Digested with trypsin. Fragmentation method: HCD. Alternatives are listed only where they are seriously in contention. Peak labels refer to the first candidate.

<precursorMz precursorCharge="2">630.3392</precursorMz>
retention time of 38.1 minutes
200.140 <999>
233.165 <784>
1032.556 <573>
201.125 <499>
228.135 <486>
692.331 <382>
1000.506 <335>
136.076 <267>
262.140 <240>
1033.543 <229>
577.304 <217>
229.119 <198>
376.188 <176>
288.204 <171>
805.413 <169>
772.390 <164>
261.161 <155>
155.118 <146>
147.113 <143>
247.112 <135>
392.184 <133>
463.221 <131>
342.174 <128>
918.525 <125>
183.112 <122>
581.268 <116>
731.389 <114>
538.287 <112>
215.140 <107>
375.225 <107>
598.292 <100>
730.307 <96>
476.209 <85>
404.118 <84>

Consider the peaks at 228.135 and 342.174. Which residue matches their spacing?
The residue matching the gap of 114.039 is asparagine (N), residue mass 114.043.

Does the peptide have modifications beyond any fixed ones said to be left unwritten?
The answer is no.

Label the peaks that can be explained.
147.113 y1; 262.140 y2; 577.304 y5; 692.331 y6; 805.413 y7; 228.135 b2; 342.174 b3; 200.140 a2; 201.125 internal-ID-CO; 229.119 internal-ID

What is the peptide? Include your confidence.
NLNLIDLAMDK (near certain)